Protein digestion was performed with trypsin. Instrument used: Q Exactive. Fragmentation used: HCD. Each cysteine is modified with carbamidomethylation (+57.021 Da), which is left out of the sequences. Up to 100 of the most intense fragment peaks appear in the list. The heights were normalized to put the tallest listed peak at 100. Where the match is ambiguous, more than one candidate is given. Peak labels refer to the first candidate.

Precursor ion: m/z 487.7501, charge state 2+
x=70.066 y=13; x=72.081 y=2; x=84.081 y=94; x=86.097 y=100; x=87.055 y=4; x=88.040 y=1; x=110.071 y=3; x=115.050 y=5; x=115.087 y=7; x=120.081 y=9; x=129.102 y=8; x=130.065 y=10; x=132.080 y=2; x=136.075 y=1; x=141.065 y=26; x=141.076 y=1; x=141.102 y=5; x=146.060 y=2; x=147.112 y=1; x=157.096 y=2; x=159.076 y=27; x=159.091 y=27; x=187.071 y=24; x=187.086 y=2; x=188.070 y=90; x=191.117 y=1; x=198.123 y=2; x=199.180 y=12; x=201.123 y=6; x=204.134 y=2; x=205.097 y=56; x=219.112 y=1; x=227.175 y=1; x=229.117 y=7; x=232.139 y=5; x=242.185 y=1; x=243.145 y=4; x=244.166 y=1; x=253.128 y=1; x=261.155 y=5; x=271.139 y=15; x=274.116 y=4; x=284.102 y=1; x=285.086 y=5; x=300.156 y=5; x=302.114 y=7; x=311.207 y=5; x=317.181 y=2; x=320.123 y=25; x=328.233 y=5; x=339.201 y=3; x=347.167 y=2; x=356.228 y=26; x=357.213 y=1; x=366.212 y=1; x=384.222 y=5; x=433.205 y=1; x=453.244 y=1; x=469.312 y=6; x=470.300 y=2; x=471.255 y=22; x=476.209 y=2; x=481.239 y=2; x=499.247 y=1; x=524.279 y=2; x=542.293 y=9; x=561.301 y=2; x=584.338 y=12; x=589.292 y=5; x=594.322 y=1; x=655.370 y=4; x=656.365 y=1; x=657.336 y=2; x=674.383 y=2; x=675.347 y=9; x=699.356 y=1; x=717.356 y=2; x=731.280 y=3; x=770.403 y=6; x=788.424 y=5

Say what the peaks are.
- y1 +W, 205.097
- y2 +D, 320.123
- y3 +L, 433.205
- y4 +K[+114.0429], 675.347
- y5 +L, 788.424
- b2 +AD, 187.071
- b3 +L, 300.156
- b4 +K[+114.0429], 542.293
- b5 +L, 655.370
- b6 +D, 770.403
- y1-H2O, 187.086
- y2-H2O, 302.114
- y4-H2O, 657.336
- b4-H2O, 524.279
- a2, 159.076
- internal LK[+114.0429]L, 469.312
- internal DLK[+114.0429], 471.255
- internal DLK[+114.0429]L, 584.338
- imm. L/I, 86.097
- imm. D, 88.040
- imm. W, 159.091

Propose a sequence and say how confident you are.
ADLK[+114.0429]LDW
Estimated probability: 0.99
Next best: none found

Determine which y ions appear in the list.
y1, y2, y3, y4 and y5.

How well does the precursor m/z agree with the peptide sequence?
Against the calculated m/z of 487.7507, the error is -1.3 ppm.

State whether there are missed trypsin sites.
It has none.